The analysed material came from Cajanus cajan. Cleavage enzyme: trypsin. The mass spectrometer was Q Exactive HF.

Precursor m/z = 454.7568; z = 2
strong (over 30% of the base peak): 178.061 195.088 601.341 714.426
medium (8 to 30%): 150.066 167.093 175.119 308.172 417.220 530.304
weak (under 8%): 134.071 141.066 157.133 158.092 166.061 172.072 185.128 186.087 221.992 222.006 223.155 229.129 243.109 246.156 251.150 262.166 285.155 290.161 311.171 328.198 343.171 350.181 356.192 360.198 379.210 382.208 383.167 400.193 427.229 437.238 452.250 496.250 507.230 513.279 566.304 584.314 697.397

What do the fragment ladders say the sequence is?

The precursor has m/z 454.7568 and charge 2+, which gives a neutral mass of 907.499 Da.

y ions read from the C-terminal end; the starting point is water plus a proton (19.018):
y1 175.119: +156.101 = R
y2 246.156: +71.037 = A
y3 360.198: +114.042 = N
y4 417.220: +57.022 = G
y5 530.304: +113.084 = L/I
y6 601.341: +71.037 = A
y7 714.426: +113.085 = L/I
Mass difference, last y ion to MH+: 194.08 = a gap that fits G + H (order open)

b series, N-terminal residue first, counted from a proton (1.007):
b2 195.088: +194.081 = a gap that fits G + H (order open)
b3 308.172: +113.084 = L/I
b4 379.210: +71.038 = A

These steps get as far as <gap 194.081>LALGNAR, leaving the gaps open. Mass does not tell L from I, so L stands for either.

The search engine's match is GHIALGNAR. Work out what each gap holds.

GH accounts for the 194.081 gap (calc. 194.080).
Its calculated mass is 907.499 Da, and the precursor gives 907.499.

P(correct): 99%
Peak assignments: 157.133 int. IA-CO; 158.092 y1-NH3; 167.093 a2; 172.072 int. GN; 175.119 y1; 185.128 int. IA; 186.087 int. NA; 195.088 b2; 223.155 int. HI-CO; 229.129 y2-NH3; 243.109 int. GNA; 246.156 y2; 251.150 int. HI; 285.155 int. LGN; 290.161 b3-H2O; 308.172 b3; 343.171 y3-NH3; 356.192 int. ALGN; 360.198 y3; 379.210 b4; 400.193 y4-NH3; 417.220 y4; 513.279 y5-NH3; 530.304 y5; 584.314 y6-NH3; 601.341 y6; 697.397 y7-NH3; 714.426 y7